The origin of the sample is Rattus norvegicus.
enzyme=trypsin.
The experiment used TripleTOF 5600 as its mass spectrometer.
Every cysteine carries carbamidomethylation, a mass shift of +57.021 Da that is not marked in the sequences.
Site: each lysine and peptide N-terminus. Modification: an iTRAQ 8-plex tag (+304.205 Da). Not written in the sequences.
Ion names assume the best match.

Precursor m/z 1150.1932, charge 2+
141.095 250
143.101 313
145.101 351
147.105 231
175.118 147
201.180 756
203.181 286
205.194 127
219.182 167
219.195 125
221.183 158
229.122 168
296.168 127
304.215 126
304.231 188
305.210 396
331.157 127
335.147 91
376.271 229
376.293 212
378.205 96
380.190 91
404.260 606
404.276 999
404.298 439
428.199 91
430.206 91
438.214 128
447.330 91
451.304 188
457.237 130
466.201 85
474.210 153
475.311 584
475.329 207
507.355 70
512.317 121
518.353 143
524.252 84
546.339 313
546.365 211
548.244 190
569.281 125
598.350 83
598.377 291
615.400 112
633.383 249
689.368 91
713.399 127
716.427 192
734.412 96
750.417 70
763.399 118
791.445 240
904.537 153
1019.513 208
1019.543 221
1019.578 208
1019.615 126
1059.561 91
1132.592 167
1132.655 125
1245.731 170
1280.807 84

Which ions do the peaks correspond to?
598.377 → y2
713.399 → y3
404.276 → b1
475.311 → b2
546.365 → b3
633.383 → b4
791.445 → b6
904.537 → b7
1019.578 → b8
1132.655 → b9
1245.731 → b10
716.427 → b5-18
376.293 → a1
447.330 → a2
518.353 → a3
331.157 → int AAST
305.210 → cleaved tag

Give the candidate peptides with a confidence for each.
{"VAASTGIDLLLLDDFK": 0.99}

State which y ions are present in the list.
y2 and y3.